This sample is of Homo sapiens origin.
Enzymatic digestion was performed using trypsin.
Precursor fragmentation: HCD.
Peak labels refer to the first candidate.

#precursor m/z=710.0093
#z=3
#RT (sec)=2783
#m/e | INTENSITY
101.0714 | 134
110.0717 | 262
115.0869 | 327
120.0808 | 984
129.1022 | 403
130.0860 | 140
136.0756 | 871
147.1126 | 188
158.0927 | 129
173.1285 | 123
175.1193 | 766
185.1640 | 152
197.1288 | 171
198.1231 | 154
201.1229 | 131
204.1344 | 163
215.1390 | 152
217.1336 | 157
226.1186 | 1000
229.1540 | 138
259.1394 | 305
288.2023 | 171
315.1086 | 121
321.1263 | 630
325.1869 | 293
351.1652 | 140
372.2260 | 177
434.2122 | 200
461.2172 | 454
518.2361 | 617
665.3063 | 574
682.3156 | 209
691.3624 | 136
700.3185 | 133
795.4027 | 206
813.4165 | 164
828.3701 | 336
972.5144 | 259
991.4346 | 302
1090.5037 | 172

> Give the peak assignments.
- 101.0714: a1
- 120.0808: F immonium
- 129.1022: y1-H2O
- 130.0860: y1-NH3
- 136.0756: Y immonium
- 147.1126: y1
- 198.1231: int PQ-CO
- 204.1344: y2
- 226.1186: int PQ
- 325.1869: int PQV
- 461.2172: y4
- 518.2361: y5
- 665.3063: y6
- 682.3156: b8-H2O
- 700.3185: b8
- 795.4027: b9-H2O
- 813.4165: b9
- 828.3701: y7
- 991.4346: y8
- 1090.5037: y9

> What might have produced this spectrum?
QLGSAGEGLPQVYYFGPC[Carbamidomethyl]GK - 99%

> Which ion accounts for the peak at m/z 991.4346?
mz=991.4346; ion=y8; description=the last 8 residues (YYFGPCGK), charge 1+